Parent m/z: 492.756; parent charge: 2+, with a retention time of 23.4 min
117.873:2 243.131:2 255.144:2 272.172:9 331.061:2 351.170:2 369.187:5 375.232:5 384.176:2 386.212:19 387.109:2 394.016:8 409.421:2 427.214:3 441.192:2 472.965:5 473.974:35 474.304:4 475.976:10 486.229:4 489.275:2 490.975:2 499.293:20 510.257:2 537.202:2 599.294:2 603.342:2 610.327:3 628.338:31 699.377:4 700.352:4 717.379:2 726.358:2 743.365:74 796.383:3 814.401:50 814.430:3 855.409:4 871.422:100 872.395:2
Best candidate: LGADEINPR
Assignment confidence: firm
Close rivals: none close
Molecular formula: C41H69N13O15 | Calculated monoisotopic mass: 983.5036 Da | Explained intensity: 73% | Bond coverage: 7 of 8 | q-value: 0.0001 | Measured neutral mass: 983.497 Da
Fragment annotation:
272.172: y2 +PR
386.212: y3 +N
499.293: y4 +I
628.338: y5 +E
743.365: y6 +D
814.401: y7 +A
871.422: y8 +G
599.294: b6
255.144: y2-NH3
369.187: y3-NH3
610.327: y5-H2O
796.383: y7-H2O
427.214: y8-H2O^2
243.131: internal-EI

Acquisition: The sample derives from Bos taurus. The sample: strain: Holstein (donor dams); material: pooled embryos; setting: developed in vivo; time: blastocyst. enzyme=trypsin. Instrument | timsTOF Pro.